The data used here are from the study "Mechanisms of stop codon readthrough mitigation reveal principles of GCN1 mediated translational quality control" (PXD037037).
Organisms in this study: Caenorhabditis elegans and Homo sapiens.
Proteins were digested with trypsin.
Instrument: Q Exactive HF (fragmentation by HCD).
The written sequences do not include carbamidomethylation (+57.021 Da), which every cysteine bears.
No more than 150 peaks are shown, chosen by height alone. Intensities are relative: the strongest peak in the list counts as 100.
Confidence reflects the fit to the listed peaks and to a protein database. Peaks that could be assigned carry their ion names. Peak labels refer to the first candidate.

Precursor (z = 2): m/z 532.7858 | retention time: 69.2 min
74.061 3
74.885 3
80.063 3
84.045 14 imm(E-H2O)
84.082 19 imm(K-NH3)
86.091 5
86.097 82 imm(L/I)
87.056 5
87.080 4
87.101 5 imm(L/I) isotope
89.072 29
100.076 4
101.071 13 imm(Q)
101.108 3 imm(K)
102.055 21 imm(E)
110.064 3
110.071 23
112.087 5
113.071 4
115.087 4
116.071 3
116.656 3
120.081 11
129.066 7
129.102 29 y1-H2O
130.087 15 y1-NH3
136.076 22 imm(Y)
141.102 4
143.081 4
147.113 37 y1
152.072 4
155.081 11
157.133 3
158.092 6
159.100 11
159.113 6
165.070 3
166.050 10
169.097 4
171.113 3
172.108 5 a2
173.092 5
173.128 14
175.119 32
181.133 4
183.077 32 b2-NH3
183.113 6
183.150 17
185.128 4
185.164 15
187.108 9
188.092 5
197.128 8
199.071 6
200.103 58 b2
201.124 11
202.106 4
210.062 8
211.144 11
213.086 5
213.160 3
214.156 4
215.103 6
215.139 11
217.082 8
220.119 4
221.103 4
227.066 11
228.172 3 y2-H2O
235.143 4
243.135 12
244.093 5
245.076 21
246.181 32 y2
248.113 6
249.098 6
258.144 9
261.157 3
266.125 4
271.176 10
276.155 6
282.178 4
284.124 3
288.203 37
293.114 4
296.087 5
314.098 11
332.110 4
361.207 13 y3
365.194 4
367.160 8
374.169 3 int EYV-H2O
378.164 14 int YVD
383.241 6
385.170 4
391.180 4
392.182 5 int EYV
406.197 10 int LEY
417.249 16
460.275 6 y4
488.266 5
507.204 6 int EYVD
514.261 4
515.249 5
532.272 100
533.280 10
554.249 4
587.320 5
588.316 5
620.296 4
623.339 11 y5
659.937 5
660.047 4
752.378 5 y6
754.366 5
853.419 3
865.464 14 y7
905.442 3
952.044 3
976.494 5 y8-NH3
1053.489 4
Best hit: AQLEYVDVK (almost certain)
Chemical formula: C48H77N11O16
Calculated mass: 1063.5550 Da
Mass error: +1.9 ppm
Bond coverage: 7 of 8
Organism: Caenorhabditis elegans
Precursor neutral mass: 1063.557 Da